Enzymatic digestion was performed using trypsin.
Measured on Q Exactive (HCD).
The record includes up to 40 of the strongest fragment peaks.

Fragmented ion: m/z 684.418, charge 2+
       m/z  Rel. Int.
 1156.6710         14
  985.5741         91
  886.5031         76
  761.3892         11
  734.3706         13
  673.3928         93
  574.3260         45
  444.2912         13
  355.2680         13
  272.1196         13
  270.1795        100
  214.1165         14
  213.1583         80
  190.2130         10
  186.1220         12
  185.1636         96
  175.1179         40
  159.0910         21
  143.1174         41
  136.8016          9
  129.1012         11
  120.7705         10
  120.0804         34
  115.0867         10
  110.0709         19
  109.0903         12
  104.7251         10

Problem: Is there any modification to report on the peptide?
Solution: Modifications to report: none.

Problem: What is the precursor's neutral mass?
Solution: 1366.821 Da = 2 × (m/z − 1.00728).

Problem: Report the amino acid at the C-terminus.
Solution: Arginine, R.

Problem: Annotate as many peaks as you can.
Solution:
* 175.12 = y1
* 574.33 = y6
* 673.39 = y7
* 886.50 = y9
* 985.57 = y10
* 213.16 = b2
* 270.18 = b3
* 185.16 = a2
* 186.12 = VN-CO internal
* 214.12 = VN internal

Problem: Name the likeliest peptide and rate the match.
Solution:
- VLGIVNVVGSAIAR (99%)

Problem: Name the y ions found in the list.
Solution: y1, y6, y7, y9 and y10.

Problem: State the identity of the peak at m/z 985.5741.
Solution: m/z 985.5741 is assigned as y10, that is, the last 10 residues (VNVVGSAIAR), charge 1+.